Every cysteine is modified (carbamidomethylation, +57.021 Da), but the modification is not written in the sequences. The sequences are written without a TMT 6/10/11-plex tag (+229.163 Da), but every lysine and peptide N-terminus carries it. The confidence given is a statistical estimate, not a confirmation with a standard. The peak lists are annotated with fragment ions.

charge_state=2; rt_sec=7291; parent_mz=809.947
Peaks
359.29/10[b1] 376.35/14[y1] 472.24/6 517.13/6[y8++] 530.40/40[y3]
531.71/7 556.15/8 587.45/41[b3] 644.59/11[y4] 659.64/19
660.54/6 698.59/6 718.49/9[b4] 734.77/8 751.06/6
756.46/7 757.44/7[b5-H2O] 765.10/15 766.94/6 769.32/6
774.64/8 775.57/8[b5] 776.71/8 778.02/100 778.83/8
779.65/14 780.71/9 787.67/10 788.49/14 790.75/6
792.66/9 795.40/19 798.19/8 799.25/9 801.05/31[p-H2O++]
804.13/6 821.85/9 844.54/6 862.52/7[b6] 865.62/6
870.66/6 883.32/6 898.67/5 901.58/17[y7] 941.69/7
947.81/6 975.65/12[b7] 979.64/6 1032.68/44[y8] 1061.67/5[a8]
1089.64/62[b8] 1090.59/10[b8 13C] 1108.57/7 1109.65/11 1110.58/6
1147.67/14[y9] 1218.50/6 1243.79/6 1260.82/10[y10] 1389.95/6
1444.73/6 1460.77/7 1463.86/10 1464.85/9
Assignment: EIDMGSLNPGK
Estimated probability: 99%
Alternatives: none in contention
Molecular formula: C64[13C]8H121N15[15N]2O22S
Calculated monoisotopic mass: 1617.8802 Da
Matched intensity: 44%
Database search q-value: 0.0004
Source protein: Hexokinase-2 (Hk2, O08528)
Residues: 280-290
Neutral mass: 1617.879 Da
Residues whose order the peaks leave open: P9-G10

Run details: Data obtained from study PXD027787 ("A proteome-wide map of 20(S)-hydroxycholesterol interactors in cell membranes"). Species of origin: Mus musculus. The sample: strain: NIH3T3; material: cell lysate; extract: biotinylated 20(S)-hydroxycholesterol probe pulldown; method: TMT10plex labelling, real-time search. enzyme=trypsin. Fragmented using CID. Low-resolution MS/MS; allow 0.5 m/z on fragment masses.